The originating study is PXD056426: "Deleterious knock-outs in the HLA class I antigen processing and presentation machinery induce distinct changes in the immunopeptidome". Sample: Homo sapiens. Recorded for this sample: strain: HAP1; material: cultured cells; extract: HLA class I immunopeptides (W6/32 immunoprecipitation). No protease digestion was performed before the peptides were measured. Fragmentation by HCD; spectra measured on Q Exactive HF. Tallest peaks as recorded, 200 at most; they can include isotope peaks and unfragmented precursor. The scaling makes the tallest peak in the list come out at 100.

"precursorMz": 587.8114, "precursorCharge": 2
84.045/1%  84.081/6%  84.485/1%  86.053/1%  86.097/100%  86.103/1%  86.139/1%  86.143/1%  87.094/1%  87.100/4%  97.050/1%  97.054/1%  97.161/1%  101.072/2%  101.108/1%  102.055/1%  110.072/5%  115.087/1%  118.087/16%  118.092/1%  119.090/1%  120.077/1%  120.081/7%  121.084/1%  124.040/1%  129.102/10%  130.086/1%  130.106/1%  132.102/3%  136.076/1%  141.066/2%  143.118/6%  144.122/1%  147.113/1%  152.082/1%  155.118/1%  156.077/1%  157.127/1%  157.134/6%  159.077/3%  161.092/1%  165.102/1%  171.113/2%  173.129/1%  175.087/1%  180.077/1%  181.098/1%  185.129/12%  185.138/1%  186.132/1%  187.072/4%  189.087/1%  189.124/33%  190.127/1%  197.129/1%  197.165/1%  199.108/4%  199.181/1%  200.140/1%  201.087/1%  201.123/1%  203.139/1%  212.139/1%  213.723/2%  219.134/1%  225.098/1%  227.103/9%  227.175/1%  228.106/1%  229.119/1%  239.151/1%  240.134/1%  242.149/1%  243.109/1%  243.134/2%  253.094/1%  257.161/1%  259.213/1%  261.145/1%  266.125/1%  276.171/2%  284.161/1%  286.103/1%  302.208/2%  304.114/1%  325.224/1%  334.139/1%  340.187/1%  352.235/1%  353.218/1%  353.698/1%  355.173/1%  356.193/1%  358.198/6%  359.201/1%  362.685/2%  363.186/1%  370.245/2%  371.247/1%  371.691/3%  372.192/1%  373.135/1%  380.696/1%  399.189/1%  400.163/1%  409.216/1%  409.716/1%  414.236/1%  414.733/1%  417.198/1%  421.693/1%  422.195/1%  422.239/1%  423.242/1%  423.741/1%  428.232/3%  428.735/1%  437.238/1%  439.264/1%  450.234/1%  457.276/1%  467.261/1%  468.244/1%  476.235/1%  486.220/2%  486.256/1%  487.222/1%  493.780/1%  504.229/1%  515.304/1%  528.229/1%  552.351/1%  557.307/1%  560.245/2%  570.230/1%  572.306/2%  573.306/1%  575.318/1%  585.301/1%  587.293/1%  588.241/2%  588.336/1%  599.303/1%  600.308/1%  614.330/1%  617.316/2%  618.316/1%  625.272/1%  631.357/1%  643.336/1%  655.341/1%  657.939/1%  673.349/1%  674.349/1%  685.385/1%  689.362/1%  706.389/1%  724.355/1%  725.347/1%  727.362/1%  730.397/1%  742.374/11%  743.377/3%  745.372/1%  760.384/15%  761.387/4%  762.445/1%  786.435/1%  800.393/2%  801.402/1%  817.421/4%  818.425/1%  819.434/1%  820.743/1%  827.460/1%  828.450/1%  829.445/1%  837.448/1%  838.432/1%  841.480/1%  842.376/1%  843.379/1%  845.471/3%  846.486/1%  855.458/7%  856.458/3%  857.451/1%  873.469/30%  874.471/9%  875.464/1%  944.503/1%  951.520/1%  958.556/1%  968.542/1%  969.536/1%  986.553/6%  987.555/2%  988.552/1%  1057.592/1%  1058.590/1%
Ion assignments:
Imm-E-H2O: 84.045
Imm-K-NH3: 84.081
Imm-L/I: 86.097
Imm-Q: 101.072
Imm-K: 101.108
Imm-E: 102.055
Imm-F: 120.081
Imm-F+i: 121.084
y1: 132.102
a2: 159.077
b2: 187.072
y2-H2O: 243.134
y2: 261.145
b3: 334.139
y3-H2O: 340.187
LNQ internal: 356.193
y3: 358.198
y3+i: 359.201
b7^2: 409.216
b7^2+i: 409.716
y4-H2O: 468.244
y4: 486.256
b5-H2O: 557.307
b5: 575.318
b6: 689.362
b7-NH3: 800.393
b7-NH3+i: 801.402
b7: 817.421
b7+i: 818.425
b7+2i: 819.434
y7: 841.480
Leading candidate: GEFKLNQPEL
ID confidence: highly likely, 90%
Chemical formula: C53H83N13O17
Calculated monoisotopic mass: 1173.6030 Da
Explained intensity: 33%
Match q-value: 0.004
Neutral mass: 1173.608 Da
Another precursor seems to contribute: KQLSDTSIIAV [z=2] - y1 118.087, y2 189.124, b2 257.161, y3 302.208, b3 370.245, b4 457.276, b5 572.306, b6 673.349, b7 760.384, b8 873.469, b9 986.553, b10 1057.592